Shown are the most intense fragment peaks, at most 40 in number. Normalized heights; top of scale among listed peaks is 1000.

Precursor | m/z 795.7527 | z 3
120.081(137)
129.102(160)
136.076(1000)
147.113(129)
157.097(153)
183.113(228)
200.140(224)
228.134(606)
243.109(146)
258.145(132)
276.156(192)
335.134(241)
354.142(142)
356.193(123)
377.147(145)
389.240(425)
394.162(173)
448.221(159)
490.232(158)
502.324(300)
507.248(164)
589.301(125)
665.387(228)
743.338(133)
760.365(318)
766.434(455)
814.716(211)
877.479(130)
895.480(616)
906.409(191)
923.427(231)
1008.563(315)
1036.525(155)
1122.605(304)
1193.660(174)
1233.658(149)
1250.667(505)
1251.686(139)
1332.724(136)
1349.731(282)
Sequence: none found

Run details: Sample from Homo sapiens. Cleavage enzyme: trypsin. Tandem mass spectra were obtained by HCD.